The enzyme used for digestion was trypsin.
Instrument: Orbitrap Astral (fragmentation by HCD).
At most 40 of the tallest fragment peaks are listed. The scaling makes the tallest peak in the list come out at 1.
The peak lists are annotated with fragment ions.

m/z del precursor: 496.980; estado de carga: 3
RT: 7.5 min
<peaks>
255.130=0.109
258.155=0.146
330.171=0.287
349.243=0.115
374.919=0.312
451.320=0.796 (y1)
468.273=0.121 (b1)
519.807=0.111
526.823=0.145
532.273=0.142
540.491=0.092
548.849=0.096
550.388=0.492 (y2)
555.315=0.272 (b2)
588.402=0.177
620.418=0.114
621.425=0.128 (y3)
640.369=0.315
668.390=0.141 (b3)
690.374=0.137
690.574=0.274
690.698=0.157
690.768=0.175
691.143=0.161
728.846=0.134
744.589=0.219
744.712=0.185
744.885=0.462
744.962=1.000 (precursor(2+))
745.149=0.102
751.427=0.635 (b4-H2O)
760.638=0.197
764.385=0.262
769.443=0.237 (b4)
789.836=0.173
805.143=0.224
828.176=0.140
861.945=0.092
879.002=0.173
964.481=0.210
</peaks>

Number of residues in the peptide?
A total of 8 residues.

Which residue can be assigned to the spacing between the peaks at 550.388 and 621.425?
The interval measures 71.037 and matches alanine (A), residue mass 71.037.

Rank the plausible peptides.
- (+304.21)-YSLTVAVK(+304.21) [99%]

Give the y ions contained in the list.
y1, y2 and y3.

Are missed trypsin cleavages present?
There are none.

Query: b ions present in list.
b1, b2, b3 and b4.